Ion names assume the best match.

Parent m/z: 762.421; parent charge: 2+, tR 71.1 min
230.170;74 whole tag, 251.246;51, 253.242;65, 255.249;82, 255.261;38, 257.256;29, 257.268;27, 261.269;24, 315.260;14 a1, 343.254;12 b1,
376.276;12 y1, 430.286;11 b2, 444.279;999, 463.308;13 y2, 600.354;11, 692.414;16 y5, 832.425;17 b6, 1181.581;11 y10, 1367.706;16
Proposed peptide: [+229.1629]-LSASEDSAASK[+229.1629]
How sure: 0.90
Modified residues: a TMT 6/10/11-plex tag on the N-terminus and a TMT 6/10/11-plex tag on K11
Formula: C58[13C]8H112N14[15N]2O24
Calculated monoisotopic mass: 1522.8244 Da
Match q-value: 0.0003
Source protein: Uncharacterized protein (A0A3Q2DHF5)
Protein positions: 58-68
Species: Cyprinodon variegatus
Precursor neutral mass: 1522.827 Da

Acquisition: organism=Cyprinodon variegatus. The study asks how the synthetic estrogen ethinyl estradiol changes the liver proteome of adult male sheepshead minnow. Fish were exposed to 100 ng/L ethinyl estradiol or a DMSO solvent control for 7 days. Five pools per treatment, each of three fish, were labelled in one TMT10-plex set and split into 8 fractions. Recorded for this sample: run type: fraction series; material: liver; sex: male; TMT mix: 5 ethinyl estradiol 100 ng/L pools and 5 solvent control (DMSO) pools; time: 7 days exposure. The protein sample was treated with trypsin for digestion. Measured on LTQ Orbitrap Elite.